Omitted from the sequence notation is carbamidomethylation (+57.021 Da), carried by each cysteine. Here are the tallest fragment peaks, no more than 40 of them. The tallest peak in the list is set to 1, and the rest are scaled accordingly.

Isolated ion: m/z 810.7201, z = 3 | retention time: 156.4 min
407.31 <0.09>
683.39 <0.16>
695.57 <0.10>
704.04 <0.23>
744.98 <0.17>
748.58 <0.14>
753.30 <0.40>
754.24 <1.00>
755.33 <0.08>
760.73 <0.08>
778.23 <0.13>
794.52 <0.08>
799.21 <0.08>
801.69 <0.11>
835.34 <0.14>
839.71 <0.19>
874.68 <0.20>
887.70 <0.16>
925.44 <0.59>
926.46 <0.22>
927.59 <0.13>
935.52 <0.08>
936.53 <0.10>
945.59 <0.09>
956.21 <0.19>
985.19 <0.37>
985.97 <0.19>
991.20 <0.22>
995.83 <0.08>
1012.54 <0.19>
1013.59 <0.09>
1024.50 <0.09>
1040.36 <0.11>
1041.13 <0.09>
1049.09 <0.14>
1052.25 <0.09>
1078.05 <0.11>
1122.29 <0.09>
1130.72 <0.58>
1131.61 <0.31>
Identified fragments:
- 754.24: y18^3
- 925.44: y7
- 1130.72: y18^2
- 753.30: b13^2
- 985.19: y16^2
- 704.04: b12^2
- 926.46: y7 isotope
- 874.68: b15^2
- 1012.54: b17^2
- 683.39: y5
- 1049.09: y17^2
- 1078.05: b18^2
- 407.31: y3
- 1024.50: y8
Top candidate: AVYQGNLHDYMNVLEYLMEK (prob. 0.90)
Elemental formula: C109H164N26O33S2
Calculated mass: 2429.1396 Da
Error: -0.4 ppm
Matched intensity: 57%
Bond coverage: 8 of 19
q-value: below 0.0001
Order not shown by the fragments: A1-V2, G5-N12, L14-E15, Y16-L17, E19-K20

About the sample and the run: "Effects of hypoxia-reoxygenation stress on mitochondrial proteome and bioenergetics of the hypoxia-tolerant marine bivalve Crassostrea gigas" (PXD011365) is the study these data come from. The sample is from Magallana gigas. The peptides result from digestion with trypsin. The spectra were recorded with CID fragmentation. Fragments were measured at unit resolution, so match them within 0.5 m/z.